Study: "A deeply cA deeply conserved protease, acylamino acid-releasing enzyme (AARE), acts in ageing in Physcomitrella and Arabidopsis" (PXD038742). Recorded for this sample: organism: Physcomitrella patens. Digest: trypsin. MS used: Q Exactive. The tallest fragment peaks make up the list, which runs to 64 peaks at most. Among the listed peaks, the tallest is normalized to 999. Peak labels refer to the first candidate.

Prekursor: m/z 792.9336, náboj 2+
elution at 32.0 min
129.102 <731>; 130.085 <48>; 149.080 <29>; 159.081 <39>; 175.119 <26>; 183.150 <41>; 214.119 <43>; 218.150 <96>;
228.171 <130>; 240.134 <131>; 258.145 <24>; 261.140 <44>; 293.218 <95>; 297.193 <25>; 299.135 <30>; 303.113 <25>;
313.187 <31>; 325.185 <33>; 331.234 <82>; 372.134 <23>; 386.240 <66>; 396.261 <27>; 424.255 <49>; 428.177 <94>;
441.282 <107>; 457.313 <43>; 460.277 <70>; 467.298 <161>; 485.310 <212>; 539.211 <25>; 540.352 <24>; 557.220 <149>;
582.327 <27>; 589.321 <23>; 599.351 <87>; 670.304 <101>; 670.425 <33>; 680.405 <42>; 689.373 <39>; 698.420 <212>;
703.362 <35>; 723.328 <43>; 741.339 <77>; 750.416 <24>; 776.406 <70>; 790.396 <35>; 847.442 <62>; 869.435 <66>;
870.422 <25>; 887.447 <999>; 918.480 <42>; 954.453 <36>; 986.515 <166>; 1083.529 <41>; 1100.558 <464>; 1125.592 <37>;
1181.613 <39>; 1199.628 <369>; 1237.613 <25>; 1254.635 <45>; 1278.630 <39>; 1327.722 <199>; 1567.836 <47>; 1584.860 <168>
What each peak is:
y2: 218.150
y3: 331.234
y4: 460.277
y5: 589.321
y6: 703.362
y7: 790.396
y8: 887.447
y9: 986.515
y10: 1100.558
y11: 1199.628
y12: 1327.722
b3: 258.145
b4: 386.240
b5: 485.310
b6: 599.351
b7: 698.420
b11: 1125.592
b12: 1254.635
y1-18: 129.102
y1-17: 130.085
y8-18: 869.435
y8-17: 870.422
y10-17: 1083.529
y11-18: 1181.613
b3-18: 240.134
b5-18: 467.298
b6-17: 582.327
b7-18: 680.405
b12-17: 1237.613
a5: 457.313
a7: 670.425
precursor: 1584.860
internal VN: 214.119
internal VK: 228.171
internal PSN: 299.135
internal VNV: 313.187
internal PSNE: 428.177
internal VKVN: 441.282
internal PSNEE: 557.220
internal PSNEEL: 670.304
Candidate sequences: {"ASVKVNVPSNEELAK": "very high"}
Mods: none
Elemental formula: C68H117N19O24
Theoretical neutral mass: 1583.8519 Da
Precursor error: +0.5 ppm
Intensity explained: 85%
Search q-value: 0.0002
Order not shown by the fragments: A1-V3, A14-K15